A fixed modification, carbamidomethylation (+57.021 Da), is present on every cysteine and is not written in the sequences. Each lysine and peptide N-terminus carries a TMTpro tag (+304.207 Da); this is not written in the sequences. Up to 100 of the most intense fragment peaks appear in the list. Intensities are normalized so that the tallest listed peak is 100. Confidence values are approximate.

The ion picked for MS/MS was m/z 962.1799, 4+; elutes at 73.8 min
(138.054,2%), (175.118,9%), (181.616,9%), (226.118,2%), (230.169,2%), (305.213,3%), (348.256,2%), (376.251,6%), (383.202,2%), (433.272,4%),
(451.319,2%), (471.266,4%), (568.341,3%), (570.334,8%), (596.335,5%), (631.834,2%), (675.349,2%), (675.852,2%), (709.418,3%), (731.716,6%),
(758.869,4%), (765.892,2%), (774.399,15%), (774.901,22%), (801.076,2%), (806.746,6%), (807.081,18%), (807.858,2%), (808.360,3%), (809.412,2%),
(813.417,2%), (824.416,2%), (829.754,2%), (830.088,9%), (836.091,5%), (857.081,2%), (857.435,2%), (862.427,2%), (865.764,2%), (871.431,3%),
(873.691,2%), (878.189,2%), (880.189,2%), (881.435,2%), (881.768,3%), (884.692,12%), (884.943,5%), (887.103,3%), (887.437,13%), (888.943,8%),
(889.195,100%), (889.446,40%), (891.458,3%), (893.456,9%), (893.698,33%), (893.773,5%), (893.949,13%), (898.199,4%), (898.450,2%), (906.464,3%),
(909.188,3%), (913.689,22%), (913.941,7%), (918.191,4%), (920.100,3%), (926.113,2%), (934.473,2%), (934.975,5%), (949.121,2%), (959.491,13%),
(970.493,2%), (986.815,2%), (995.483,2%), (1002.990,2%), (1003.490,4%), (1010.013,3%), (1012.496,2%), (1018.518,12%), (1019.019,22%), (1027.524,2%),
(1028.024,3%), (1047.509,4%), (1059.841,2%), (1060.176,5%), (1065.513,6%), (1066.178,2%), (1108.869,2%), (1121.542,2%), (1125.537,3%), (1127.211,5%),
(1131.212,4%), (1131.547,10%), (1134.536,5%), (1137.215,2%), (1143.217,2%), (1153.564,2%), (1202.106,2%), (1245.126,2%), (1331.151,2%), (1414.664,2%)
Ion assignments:
175.118	y(1)
305.213	whole tag
348.256	a(1)
376.251	b(1)
433.272	b(2)
471.266	y(5)
568.341	a(3)
570.334	y(6)
596.335	b(3)
631.834	y(11)^2
675.349	y(12)^2
675.852	y(12)^2 iso1
709.418	b(4)
765.892	y(14)-17^2
774.399	y(14)^2
774.901	y(14)^2 iso1
807.858	b(12)-98^2
808.360	b(12)-98^2 iso1
857.435	y(16)-98^2
934.473	y(18)-98^2
959.491	y(9)
1018.518	y(20)-98^2
1019.019	y(20)-98^2 iso1
1065.513	b(8)-98
Likeliest peptide: AGYLS[Phospho]DGDS[Phospho]PERPAGPPS[Phospho]PTSFRPYEVGPAAR [0.95]
Formula: C153[13C]7H245N42[15N]2O60P3
Calculated mass: 3844.6861 Da
Explained intensity: 24%
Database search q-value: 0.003
Protein match: Rho GTPase-activating protein SYDE1 (SYDE1, Q6ZW31)
Position in protein: 227-258
Taxon: Homo sapiens
Observed mass: 3844.690 Da
Order not fixed by the main ion series: S5-S18, P19-T20, F22-R23, P24-E26, G28-A31

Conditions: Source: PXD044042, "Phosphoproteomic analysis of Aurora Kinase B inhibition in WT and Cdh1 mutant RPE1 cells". Sample source (organism): Homo sapiens. Experimental condition: strain: RPE1; material: cells; tmt mix: wild type and Cdh1 mutant, barasertib and untreated. Digestion protease: trypsin. For these measurements the instrument was Orbitrap Eclipse and fragmentation was done by HCD.